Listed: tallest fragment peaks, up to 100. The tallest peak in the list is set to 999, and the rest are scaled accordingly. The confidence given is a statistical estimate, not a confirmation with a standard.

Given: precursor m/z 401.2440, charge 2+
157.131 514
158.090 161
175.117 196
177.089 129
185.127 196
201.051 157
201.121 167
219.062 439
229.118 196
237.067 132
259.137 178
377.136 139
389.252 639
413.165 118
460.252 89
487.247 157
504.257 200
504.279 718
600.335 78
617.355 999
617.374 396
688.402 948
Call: LALDLTR [very high]
Mods: none | Formula: C35H64N10O11 | Theoretical neutral mass: 800.4756 Da | Explained intensity: 74% | Cleavages seen: 5 of 6 | Observed mass: 800.473 Da | Stretches of unproven order: L5-T6
Peaks accounted for:
157.131  a2
158.090  y1-NH3
175.117  y1
185.127  b2
201.121  LD-CO internal
229.118  LD internal
259.137  y2-NH3
389.252  y3
487.247  y4-NH3
504.279  y4
600.335  y5-NH3
617.355  y5
688.402  y6

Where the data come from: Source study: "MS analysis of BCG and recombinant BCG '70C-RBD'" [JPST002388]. Digested with trypsin. Instrument used: TripleTOF 5600.